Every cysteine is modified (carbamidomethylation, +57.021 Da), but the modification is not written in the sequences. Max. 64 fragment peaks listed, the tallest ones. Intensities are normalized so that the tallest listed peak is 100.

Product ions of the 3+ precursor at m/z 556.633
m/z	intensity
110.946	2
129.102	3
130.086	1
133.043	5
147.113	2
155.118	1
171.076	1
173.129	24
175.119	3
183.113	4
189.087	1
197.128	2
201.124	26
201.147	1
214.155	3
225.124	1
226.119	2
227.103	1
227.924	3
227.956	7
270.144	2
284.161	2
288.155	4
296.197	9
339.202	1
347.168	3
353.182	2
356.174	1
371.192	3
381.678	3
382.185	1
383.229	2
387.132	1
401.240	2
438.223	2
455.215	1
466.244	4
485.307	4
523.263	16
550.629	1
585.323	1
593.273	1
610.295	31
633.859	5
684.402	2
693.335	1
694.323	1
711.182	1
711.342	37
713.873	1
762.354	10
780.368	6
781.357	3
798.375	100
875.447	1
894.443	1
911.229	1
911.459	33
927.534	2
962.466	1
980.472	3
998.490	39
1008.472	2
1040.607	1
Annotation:
y(12)++ 633.859
imm(C(cam)) 133.043
y(5) 485.307
y(1)-H2O 129.102
a(2) 214.155
y(9) 927.534
y(1) 147.113
y(7) 684.402
p-H2O+++ 550.629
y(13)++ 713.873
y(1)-NH3 130.086
y(11)++ 585.323
y(10) 1040.607
b(2)-NH3 225.124
Leading candidate: QICPELDKAQPGALK
Confidence in the match: 0.90
PTMs: only the fixed ones; Chemical formula: C72H122N20O23S; Calculated monoisotopic mass: 1666.8712 Da; Explained intensity: 7%; Bonds covered: 8 of 14; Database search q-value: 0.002; Precursor neutral mass: 1666.877 Da
Likely interfering peptide: ISISTSGGSFR, 2+, precursor 556.29. Ions: y(1) 175.119, b(2) 201.124, b(4) 401.240, y(4) 466.244, y(5) 523.263, y(6) 610.295, y(7) 711.342, y(8) 798.375, y(9) 911.459, y(10) 998.490

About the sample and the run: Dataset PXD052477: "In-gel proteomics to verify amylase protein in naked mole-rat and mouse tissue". Organisms in this study: Mus musculus and Heterocephalus glaber. Sample details: extract: in-gel tryptic digest. enzyme=trypsin. Acquisition: HCD on Orbitrap Exploris 480.